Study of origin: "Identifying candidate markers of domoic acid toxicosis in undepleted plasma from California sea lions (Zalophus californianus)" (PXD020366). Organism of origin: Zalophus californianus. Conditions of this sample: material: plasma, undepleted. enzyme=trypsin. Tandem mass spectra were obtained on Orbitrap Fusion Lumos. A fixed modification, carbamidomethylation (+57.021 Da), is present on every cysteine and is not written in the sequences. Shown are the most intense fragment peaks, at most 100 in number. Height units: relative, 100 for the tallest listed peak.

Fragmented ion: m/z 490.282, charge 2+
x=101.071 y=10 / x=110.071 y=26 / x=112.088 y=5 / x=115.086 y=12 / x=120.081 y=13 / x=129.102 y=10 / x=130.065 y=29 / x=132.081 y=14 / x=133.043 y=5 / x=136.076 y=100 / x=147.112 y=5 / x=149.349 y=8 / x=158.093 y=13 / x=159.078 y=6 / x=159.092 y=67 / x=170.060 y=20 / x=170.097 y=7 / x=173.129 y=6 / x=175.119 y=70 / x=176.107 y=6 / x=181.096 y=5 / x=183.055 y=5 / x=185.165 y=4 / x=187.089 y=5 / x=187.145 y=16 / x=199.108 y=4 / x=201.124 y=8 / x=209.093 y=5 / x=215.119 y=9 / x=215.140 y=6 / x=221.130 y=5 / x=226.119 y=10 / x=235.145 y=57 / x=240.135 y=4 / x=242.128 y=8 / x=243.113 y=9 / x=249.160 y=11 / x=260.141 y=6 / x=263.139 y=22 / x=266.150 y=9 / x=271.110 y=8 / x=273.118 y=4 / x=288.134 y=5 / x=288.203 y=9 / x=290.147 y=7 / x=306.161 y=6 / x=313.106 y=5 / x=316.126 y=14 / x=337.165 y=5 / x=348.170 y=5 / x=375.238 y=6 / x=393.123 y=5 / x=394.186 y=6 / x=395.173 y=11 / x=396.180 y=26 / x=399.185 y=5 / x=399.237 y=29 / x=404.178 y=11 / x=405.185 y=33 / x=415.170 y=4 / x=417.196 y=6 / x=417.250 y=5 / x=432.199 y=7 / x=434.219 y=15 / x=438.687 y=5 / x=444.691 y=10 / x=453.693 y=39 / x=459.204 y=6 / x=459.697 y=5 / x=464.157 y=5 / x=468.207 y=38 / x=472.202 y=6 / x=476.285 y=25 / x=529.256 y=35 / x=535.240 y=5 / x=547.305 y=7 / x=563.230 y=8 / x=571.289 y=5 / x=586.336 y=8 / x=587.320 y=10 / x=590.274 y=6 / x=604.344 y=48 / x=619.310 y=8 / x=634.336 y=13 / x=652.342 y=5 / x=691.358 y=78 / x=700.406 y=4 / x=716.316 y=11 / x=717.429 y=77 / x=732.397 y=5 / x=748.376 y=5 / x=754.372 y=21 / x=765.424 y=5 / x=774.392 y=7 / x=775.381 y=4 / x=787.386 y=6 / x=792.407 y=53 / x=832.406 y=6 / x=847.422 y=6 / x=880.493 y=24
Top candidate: VYLQTSLR - 0.99
Chemical formula: C44H74N12O13
Theoretical neutral mass: 978.5498 Da
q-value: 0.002
Measured neutral mass: 978.549 Da
Peptide ends: one end was not made by the enzyme
Residues the ladder does not order: none
Assignments:
101.07	Imm-Q
112.09	Imm-R-NH3
136.08	Imm-Y
158.09	y1-NH3
175.12	y1
235.15	a2
263.14	b2
288.20	y2
375.24	y3
476.29	y4
586.34	y5-H2O
587.32	b5-H2O
604.34	y5
700.41	y6-NH3
717.43	y6
880.49	y7